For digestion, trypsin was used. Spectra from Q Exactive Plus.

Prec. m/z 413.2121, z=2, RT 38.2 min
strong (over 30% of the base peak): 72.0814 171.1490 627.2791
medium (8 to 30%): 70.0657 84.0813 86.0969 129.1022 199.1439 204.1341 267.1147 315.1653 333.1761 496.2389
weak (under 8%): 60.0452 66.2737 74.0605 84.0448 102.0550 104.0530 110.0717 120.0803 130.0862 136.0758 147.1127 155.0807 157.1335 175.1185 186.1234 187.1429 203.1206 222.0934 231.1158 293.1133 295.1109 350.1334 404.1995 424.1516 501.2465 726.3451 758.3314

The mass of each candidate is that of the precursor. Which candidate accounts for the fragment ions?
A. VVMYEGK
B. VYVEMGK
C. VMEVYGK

Chosen: A (VVMYEGK).

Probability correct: 0.99
Assignments:
- 147.1127: y1
- 204.1341: y2
- 333.1761: y3
- 496.2389: y4
- 627.2791: y5
- 726.3451: y6
- 199.1439: b2
- 129.1022: y1-H2O
- 130.0862: y1-NH3
- 186.1234: y2-H2O
- 315.1653: y3-H2O
- 171.1490: a2
- 203.1206: internal VM-CO
- 231.1158: internal VM
- 267.1147: internal MY-CO
- 293.1133: internal YE
- 295.1109: internal MY
- 350.1334: internal YEG
- 424.1516: internal MYE
- 72.0814: imm(V)
- 84.0448: imm(E-H2O)
- 84.0813: imm(K-NH3)
- 102.0550: imm(E)
- 104.0530: imm(M)
- 136.0758: imm(Y)